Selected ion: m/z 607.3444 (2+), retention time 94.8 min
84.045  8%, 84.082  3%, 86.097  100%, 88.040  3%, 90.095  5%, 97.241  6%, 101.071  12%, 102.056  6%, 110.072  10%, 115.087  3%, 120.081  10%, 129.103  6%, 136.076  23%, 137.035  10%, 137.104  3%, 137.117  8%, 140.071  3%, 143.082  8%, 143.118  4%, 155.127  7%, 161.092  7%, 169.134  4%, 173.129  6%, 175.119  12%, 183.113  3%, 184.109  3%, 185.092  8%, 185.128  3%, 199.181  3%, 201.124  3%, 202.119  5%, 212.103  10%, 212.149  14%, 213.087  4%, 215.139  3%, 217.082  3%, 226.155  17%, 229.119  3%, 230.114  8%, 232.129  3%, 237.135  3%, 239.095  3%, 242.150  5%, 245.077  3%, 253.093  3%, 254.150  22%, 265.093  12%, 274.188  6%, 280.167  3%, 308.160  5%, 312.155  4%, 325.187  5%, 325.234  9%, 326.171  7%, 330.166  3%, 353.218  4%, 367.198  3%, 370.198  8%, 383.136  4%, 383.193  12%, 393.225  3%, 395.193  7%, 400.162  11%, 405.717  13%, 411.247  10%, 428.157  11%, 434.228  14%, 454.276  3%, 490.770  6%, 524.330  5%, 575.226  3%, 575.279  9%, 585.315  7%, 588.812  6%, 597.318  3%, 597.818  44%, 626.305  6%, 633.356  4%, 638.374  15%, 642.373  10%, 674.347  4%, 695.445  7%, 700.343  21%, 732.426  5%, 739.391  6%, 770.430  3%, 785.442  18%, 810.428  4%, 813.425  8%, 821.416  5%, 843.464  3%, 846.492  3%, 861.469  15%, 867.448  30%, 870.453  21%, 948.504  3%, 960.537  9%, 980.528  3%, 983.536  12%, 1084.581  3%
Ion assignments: 84.045 imm(E-18); 84.082 imm(K-17); 86.097 imm(L/I); 102.056 imm(E); 129.103 y1-18; 226.155 a2; 254.150 b2; 353.218 b3; 633.356 y6; 732.426 y7; 843.464 y8-18; 861.469 y8; 960.537 y9
Matches: {"(+26.02)-NLVEVANTSLK": "70%"}
Observed mass: 1212.674 Da

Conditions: The biological material was derived from Drosophila melanogaster. Digestion protease: trypsin. Instrument: Q Exactive Plus, HCD.